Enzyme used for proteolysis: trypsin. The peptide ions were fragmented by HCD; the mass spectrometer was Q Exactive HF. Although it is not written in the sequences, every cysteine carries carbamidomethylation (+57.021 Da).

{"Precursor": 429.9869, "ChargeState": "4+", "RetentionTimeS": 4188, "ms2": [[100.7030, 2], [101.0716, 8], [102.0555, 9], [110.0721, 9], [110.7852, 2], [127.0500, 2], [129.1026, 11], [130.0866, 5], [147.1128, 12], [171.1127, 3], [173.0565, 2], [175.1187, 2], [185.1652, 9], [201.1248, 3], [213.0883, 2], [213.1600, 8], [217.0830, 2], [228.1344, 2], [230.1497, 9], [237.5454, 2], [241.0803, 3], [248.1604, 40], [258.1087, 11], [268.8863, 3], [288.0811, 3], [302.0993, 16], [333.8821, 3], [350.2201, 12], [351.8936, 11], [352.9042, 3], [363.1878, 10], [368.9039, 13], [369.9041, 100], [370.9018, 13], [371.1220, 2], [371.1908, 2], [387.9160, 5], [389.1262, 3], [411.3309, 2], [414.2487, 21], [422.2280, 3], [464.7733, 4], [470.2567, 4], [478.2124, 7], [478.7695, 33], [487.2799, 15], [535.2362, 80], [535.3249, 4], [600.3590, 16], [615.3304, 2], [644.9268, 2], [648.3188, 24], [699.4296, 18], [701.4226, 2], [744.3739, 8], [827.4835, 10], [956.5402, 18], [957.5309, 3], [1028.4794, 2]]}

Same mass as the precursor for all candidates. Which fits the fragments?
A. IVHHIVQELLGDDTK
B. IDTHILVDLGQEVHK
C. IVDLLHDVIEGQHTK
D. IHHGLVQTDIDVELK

Best fit: A

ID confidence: 0.99
Peak labels: 535.2362 y5 | 248.1604 y2 | 478.7695 b8^2 | 648.3188 y6 | 414.2487 b7^2 | 699.4296 b6 | 956.5402 b8 | 600.3590 b5 | 487.2799 b4 | 147.1128 y1 | 350.2201 b3 | 258.1087 int(QE) | 129.1026 y1-H2O | 363.1878 y3 | 827.4835 b7 | 110.0721 imm(H) | 230.1497 y2-H2O | 185.1652 a2 | 102.0555 imm(E) | 101.0716 imm(Q) | 744.3739 y7-NH3 | 213.1600 b2 | 478.2124 y4 | 130.0866 y1-NH3 | 470.2567 b8-NH3^2 | 288.0811 int(GDD) | 171.1127 int(LG) | 173.0565 int(GD) | 217.0830 int(DT) | 228.1344 int(VQ) | 371.1908 int(QEL)